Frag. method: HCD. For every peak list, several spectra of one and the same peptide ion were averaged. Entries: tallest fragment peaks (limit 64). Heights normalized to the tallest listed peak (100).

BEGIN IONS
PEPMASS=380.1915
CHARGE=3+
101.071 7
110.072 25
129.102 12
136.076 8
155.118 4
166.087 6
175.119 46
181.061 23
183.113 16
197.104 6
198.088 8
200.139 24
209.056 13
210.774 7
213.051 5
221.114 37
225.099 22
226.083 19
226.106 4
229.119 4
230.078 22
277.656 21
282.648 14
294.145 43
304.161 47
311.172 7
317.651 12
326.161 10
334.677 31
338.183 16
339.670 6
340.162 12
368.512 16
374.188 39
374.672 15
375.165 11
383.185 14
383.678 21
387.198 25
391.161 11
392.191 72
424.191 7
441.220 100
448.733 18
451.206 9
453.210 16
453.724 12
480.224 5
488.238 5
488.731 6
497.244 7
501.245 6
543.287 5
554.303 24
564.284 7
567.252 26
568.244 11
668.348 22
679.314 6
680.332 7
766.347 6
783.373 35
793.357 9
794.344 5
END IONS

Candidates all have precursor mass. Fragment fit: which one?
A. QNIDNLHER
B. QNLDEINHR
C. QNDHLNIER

Option A. Matched ions (b and y): 11 for A, 6 for B and 3 for C.

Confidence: 0.99
Peak labels:
a1 101.071
imm. H 110.072
y1 175.119
y3(2+) 221.114
b2-H2O 225.099
b2-NH3 226.083
b2-H2O 13C 226.106
internal-ID 229.119
internal-DN 230.078
y4(2+) 277.656
y2 304.161
y5-NH3(2+) 326.161
y5(2+) 334.677
b3-H2O 338.183
parent-H2O(3+) 374.188
y6-H2O(2+) 383.185
y6-NH3(2+) 383.678
y6(2+) 392.191
y3-NH3 424.191
y3 441.220
y7(2+) 448.733
b4-H2O 453.210
internal-DNLH 480.224
y8-NH3(2+) 497.244
y4 554.303
b5-H2O 567.252
y5 668.348
b6-H2O 680.332
y6-NH3 766.347
y6 783.373